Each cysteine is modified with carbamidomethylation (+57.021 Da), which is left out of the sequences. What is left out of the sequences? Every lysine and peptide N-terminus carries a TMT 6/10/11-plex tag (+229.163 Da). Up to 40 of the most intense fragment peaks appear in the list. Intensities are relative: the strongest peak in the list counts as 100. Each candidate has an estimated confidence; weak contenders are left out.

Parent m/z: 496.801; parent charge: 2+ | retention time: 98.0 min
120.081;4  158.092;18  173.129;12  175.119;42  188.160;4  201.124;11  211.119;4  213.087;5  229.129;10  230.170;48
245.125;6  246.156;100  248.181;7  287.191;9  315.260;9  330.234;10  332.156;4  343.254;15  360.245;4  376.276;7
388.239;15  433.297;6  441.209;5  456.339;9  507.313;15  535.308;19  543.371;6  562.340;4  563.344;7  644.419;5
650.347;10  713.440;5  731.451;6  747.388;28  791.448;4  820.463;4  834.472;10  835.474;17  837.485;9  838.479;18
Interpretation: IISTSSR (firm)
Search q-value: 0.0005
Protein: Seipin (BSCL2, Q96G97)
Protein positions: 139-145
Neutral mass: 991.587 Da
Labelled peaks:
120.081;4 [unassigned]  158.092;18 [y1-NH3]  173.129;12 [unassigned]  175.119;42 [y1]  188.160;4 [unassigned]  201.124;11 [unassigned]  211.119;4 [unassigned]  213.087;5 [unassigned]  229.129;10 [unassigned]  230.170;48 [intact tag]
245.125;6 [y2-NH3]  246.156;100 [unassigned]  248.181;7 [unassigned]  287.191;9 [unassigned]  315.260;9 [a1]  330.234;10 [unassigned]  332.156;4 [y3-NH3]  343.254;15 [b1]  360.245;4 [unassigned]  376.276;7 [unassigned]
388.239;15 [unassigned]  433.297;6 [unassigned]  441.209;5 [unassigned]  456.339;9 [b2]  507.313;15 [unassigned]  535.308;19 [unassigned]  543.371;6 [b3]  562.340;4 [unassigned]  563.344;7 [unassigned]  644.419;5 [b4]
650.347;10 [y6]  713.440;5 [b5-H2O]  731.451;6 [b5]  747.388;28 [unassigned]  791.448;4 [unassigned]  820.463;4 [unassigned]  834.472;10 [unassigned]  835.474;17 [unassigned]  837.485;9 [unassigned]  838.479;18 [unassigned]

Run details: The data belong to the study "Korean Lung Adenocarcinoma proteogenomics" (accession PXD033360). Species sampled: Homo sapiens. Recorded for this sample: material: lung tissue; clinical group: never-smoker lung adenocarcinoma without EGFR or ALK alteration; extract: tryptic peptides, high-pH reversed-phase fraction, global proteome; fraction: 8. Proteolysis was carried out with trypsin. Fragmentation: HCD; instrument: Q Exactive.